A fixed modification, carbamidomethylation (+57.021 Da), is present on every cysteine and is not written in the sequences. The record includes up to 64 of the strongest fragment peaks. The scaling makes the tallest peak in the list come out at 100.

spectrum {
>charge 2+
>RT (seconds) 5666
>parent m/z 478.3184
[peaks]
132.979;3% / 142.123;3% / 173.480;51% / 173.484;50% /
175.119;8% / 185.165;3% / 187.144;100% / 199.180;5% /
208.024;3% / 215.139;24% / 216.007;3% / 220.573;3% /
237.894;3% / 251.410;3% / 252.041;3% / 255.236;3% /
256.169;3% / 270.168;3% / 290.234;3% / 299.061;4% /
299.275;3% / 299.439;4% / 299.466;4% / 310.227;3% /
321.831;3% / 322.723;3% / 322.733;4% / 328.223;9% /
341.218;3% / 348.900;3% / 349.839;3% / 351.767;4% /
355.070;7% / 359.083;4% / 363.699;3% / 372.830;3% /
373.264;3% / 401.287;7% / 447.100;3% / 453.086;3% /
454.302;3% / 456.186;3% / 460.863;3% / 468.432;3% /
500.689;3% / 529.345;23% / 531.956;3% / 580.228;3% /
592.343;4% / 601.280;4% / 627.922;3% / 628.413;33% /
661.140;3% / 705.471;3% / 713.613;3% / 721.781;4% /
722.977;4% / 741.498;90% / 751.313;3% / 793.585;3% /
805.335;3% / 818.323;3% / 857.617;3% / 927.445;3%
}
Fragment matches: 175.119 is y1 +R; 401.287 is y3 +LI; 529.345 is y4 +Q; 628.413 is y5 +V; 741.498 is y6 +L; 215.139 is b2 +TI; 328.223 is b3 +L; 187.144 is a2; 341.218 is internal LVQ; 454.302 is internal ILVQ
Assignment: TILVQLIR
Estimated confidence: very high
Modifications: none; Chemical formula: C44H82N12O11; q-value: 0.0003; Taxon: Chlamydomonas reinhardtii; Observed mass: 954.622 Da

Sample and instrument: The origin of the sample is Chlamydomonas reinhardtii. Recorded for this sample: material: soluble secretome of mating gametes; extract: SDS-PAGE gel slice, tryptic digest. Peptides were produced with trypsin as the protease. Instrument: Orbitrap Fusion, HCD.